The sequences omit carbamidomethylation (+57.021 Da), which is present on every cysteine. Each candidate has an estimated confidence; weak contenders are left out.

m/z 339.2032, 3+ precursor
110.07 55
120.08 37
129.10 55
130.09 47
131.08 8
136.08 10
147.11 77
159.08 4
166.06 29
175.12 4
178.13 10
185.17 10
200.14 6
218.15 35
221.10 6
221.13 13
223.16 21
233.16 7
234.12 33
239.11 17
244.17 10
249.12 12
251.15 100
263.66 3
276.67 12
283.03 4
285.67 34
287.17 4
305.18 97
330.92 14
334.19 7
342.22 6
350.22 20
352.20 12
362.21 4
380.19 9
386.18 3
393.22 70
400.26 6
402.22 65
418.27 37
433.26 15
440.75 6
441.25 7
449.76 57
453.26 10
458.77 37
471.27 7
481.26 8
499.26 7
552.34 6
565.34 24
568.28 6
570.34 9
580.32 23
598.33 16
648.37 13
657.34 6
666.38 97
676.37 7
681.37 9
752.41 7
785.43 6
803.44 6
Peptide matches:
#1 VLHTFLSAK | 0.99
Formula: C48H78N12O12 | Calculated mass: 1014.5862 Da | Observed mass: 1014.588 Da
Peak labels: y1 (147.11), y2 (218.15), y3 (305.18), y4 (418.27), y5 (565.34), y6 (666.38), y7 (803.44), y7^2 (402.22), y8^2 (458.77), b3 (350.22), b5 (598.33), y1-18 (129.10), y1-17 (130.09), y2-18 (200.14), y3-18 (287.17), y4-18 (400.26), y6-18 (648.37), y7-18 (785.43), y7-18^2 (393.22), y8-18^2 (449.76), b4-18 (433.26), b5-18 (580.32), a2 (185.17), a5 (570.34), internal SA-28 (131.08), internal SA (159.08), internal HT-18 (221.10), internal TF-28 (221.13), internal LH-28 (223.16), internal HT (239.11), internal TF (249.12), internal LH (251.15), internal LHT-18 (334.19), internal LHT (352.20), internal TFL (362.21), internal HTF (386.18), internal LHTF (499.26), immonium H (110.07), immonium F (120.08)

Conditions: The origin of the sample is Homo sapiens. Acquired with HCD fragmentation.